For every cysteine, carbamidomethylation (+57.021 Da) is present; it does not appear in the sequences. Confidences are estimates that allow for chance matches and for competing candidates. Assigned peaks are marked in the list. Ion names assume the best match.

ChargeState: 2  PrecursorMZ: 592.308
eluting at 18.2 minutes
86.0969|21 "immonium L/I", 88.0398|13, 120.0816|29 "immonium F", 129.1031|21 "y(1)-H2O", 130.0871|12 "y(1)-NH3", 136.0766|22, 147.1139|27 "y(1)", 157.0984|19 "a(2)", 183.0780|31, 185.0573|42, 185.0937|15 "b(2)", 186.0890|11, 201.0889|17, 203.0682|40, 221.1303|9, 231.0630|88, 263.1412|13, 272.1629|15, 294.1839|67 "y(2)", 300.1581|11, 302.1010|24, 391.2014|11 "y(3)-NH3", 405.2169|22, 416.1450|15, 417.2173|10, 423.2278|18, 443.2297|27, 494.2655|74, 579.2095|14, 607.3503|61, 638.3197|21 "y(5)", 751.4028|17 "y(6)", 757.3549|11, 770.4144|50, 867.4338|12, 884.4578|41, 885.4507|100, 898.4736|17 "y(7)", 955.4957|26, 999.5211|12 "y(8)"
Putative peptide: SPTFITENFK
Conf.: 0.98
Modifications: none
Calculated monoisotopic mass: 1182.5921 Da
Share of listed intensity explained: 26%
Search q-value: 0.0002
From protein: Fatty aldehyde dehydrogenase HFD1 (HFD1, Q04458)
Species: Saccharomyces cerevisiae
Observed mass: 1182.601 Da
Residues whose order the peaks leave open: S1-P2, T6-N8

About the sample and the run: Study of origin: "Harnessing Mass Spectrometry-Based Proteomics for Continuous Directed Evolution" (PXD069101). The sample was obtained from Saccharomyces cerevisiae. Sample details: method: nano C18 LC, Orbitrap Fusion DDA, label-free. Digest: trypsin. Fragmentation technique: HCD.